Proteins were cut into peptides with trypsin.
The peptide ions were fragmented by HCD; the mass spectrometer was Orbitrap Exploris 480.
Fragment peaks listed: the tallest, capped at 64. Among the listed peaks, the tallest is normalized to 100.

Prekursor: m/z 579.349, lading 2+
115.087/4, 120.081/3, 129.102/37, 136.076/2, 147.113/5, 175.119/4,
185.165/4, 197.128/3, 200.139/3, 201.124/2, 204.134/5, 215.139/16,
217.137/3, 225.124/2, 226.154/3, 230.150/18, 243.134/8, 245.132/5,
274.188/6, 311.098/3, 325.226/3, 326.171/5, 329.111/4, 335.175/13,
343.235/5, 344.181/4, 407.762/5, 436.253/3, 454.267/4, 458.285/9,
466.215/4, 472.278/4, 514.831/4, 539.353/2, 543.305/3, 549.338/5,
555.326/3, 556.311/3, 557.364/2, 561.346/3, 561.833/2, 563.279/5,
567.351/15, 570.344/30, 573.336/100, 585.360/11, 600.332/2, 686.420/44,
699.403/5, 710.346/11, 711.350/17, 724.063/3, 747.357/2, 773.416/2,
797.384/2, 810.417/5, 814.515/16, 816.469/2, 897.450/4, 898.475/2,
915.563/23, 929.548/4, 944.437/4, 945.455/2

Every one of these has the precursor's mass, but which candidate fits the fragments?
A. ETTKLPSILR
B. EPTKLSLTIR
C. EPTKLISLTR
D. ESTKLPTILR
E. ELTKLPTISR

E (ELTKLPTISR). b and y ions matched to peaks: 4 for A, 2 for B, 2 for C, 2 for D and 12 for E.

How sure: 99%
Peak annotations: 175.12 -> y1, 573.34 -> y5, 686.42 -> y6, 814.52 -> y7, 407.76 -> y7²⁺, 915.56 -> y8, 458.29 -> y8²⁺, 514.83 -> y9²⁺, 243.13 -> b2, 344.18 -> b3, 472.28 -> b4, 585.36 -> b5, 555.33 -> y5-H2O, 556.31 -> y5-NH3, 225.12 -> b2-H2O, 326.17 -> b3-H2O, 454.27 -> b4-H2O, 567.35 -> b5-H2O, 215.14 -> a2, 557.36 -> a5, 570.34 -> p-H2O²⁺, 201.12 -> internal IS, 230.15 -> internal TK, 325.23 -> internal LTK-H2O, 343.24 -> internal LTK